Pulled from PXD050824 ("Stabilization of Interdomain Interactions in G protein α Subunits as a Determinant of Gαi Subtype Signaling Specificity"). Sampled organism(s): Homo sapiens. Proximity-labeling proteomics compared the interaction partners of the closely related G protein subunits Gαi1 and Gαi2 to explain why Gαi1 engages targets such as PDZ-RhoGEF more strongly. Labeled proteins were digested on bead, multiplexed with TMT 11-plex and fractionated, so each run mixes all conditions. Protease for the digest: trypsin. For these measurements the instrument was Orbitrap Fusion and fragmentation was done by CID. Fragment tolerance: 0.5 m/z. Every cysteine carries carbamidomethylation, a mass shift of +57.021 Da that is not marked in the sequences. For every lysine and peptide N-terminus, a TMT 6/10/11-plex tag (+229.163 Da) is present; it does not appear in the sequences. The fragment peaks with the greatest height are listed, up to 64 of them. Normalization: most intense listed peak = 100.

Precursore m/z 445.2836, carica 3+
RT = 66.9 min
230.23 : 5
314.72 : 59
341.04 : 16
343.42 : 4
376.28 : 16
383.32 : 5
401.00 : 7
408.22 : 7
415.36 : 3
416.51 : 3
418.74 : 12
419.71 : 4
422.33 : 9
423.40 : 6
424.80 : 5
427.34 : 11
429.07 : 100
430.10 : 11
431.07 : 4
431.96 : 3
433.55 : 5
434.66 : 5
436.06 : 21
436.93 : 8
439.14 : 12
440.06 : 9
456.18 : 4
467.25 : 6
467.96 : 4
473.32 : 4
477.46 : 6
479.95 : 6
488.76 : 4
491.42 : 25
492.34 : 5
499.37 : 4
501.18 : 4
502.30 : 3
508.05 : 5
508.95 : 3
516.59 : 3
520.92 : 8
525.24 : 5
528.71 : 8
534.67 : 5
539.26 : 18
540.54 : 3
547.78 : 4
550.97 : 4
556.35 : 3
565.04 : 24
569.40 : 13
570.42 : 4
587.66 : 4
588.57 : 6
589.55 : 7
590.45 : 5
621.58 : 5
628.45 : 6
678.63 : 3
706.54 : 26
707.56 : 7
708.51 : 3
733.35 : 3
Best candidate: LLLHHDK (prob. 0.99)
Chemical formula: C56[13C]8H106N14[15N]2O14
Matched intensity: 29%
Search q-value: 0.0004
Protein: Ras GTPase-activating protein 2 (RASA2, Q15283)
Location: 367-373
Taxon: Homo sapiens
Order taken from the database: L1-L3
Fragment assignments: 314.72 y(3)²⁺ | 706.54 b(4) | 491.42 y(2) | 376.28 y(1) | 569.40 b(3) | 422.33 b(5)²⁺ | 707.56 b(4)+i | 628.45 y(3) | 492.34 y(2)+i | 473.32 y(2)-H2O | 570.42 b(3)+i